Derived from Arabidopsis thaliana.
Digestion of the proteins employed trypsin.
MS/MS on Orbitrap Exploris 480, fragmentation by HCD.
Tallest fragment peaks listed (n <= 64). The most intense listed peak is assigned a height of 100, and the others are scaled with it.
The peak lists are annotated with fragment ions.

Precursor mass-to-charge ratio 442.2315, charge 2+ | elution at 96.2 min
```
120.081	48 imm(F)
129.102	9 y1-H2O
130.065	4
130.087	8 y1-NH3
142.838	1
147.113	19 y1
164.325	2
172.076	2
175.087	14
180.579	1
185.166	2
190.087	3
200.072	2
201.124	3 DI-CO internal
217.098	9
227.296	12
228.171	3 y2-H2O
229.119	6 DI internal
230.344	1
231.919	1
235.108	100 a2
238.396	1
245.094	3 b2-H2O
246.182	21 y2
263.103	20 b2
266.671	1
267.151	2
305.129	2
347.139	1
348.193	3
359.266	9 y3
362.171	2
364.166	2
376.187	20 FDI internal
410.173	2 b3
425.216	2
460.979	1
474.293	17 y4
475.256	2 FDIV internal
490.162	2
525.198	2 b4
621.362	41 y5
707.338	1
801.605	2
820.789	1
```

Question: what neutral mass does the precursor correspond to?
Evaluating 2 × (m/z − 1.00728) gives 882.448 Da.

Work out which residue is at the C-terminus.
Lysine (K).

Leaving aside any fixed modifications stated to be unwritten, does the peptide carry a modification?
No, nothing to report.

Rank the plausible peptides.
DFFDIVK (99%)

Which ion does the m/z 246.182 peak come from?
Peak m/z 246.182 -> y2: the last 2 residues (VK), charge 1+.